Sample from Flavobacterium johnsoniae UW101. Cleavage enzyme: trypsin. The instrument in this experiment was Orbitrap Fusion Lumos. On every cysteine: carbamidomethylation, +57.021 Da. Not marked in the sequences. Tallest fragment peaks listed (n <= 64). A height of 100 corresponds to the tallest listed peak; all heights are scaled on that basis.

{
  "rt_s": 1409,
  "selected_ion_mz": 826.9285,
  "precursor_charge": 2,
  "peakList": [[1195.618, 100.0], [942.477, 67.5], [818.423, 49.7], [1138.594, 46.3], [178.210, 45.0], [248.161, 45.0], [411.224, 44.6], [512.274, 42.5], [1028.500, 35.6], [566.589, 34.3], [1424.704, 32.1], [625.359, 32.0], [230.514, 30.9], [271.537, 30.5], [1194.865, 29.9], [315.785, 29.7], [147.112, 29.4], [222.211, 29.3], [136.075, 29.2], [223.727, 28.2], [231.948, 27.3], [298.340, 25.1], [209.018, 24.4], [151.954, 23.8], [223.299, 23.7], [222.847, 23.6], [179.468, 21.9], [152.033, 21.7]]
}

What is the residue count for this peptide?
15 residues in total.

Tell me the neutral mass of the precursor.
By the relation M = (m/z − 1.00728) × 2, M is 1651.842 Da.

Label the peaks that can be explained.
147.112 y1 | 248.161 y2 | 411.224 y3 | 512.274 y4 | 625.359 y5 | 942.477 y8 | 1138.594 y10 | 1195.618 y11 | 1028.500 b10 | 136.075 imm(Y)

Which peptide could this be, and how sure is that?
KTNNGPVSTELTYTK
Certainty: almost certain, 99%

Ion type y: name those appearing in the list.
y1, y2, y3, y4, y5, y8, y10 and y11.

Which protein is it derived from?
Uncharacterized protein (Fjoh_2059, A5FI83), residues 1453 to 1467.

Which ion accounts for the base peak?
The peak at m/z 1195.618 is assigned to y11, which represents the last 11 residues (GPVSTELTYTK), charge 1+.

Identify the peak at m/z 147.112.
The ion y1 gives the peak at m/z 147.112; it corresponds to the last residue (K), charge 1+.